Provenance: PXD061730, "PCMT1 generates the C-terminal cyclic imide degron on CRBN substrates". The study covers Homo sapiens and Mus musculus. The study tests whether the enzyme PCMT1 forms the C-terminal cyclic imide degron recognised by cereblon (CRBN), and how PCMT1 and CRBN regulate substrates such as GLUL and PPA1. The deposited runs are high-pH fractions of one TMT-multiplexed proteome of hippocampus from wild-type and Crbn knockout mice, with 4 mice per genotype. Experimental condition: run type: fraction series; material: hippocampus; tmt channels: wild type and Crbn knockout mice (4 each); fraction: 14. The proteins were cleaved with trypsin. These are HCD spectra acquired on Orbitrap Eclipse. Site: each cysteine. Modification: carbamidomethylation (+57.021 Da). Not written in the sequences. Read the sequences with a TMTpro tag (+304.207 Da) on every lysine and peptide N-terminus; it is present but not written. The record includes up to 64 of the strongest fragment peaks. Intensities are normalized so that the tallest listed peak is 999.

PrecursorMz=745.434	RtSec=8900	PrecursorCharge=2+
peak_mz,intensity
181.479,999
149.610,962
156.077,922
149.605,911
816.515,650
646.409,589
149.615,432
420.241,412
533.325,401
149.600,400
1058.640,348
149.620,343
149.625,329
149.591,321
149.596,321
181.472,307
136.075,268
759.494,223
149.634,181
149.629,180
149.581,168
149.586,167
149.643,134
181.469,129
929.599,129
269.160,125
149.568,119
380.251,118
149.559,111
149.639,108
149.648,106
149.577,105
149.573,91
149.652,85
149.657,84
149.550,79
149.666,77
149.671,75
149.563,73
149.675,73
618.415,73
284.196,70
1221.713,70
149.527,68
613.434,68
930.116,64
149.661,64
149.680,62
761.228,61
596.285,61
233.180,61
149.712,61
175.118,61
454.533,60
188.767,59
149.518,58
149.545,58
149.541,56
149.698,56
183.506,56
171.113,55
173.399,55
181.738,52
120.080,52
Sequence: DIILGLEYLH, high
Monoisotopic mass: 1488.8513 Da | Backbone bonds with an ion: 9 of 9 | Protein: Calcium/calmodulin-dependent protein kinase kinase 1 (Camkk1, Q8VBY2) | Neutral mass: 1488.853 Da | Order taken from the database: none
Peaks accounted for: {"immonium Y": 136.08, "y1": 156.08, "y2": 269.16, "internal ILG": 284.20, "b1": 420.24, "b2": 533.33, "a3": 618.42, "b3": 646.41, "b4": 759.49, "b5": 816.52, "b6": 929.60, "b7": 1058.64, "b8": 1221.71}